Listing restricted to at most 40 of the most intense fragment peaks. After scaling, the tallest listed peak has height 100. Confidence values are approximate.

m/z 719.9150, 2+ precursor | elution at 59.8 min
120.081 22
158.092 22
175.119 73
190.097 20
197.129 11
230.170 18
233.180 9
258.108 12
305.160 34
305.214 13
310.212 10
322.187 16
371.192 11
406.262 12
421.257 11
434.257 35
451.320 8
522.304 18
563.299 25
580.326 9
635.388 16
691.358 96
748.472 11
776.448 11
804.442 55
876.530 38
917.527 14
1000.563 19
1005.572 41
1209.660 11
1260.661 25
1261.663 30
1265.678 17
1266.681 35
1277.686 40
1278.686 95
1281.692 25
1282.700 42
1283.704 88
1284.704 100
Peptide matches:
1. (tmtpro)-EEQIITVFR (99%)
Modified residues: a TMTpro tag on the N-terminus
Monoisotopic mass: 1437.8152 Da
Error: +0.2 ppm
Backbone bonds with an ion: 8 of 8
Species: Rattus norvegicus
Neutral mass: 1437.815 Da
Residues whose order the peaks leave open: none
Fragment matches:
175.119  y1
322.187  y2
421.257  y3
522.304  y4
635.388  y5
748.472  y6
876.530  y7
1005.572  y8
434.257  b1
563.299  b2
691.358  b3
804.442  b4
917.527  b5
158.092  y1-NH3
305.160  y2-NH3
1000.563  b6-H2O
406.262  a1
776.448  a4
258.108  int(EQ)
371.192  int(EQI)
120.081  imm(F)
305.214  intact tag

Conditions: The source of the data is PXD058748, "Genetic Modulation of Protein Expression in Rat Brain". The sample comes from Rattus norvegicus. Recorded for this sample: material: whole brain. Proteins were cut into peptides with trypsin. Instrument used: Orbitrap Fusion. Fragmentation used: HCD.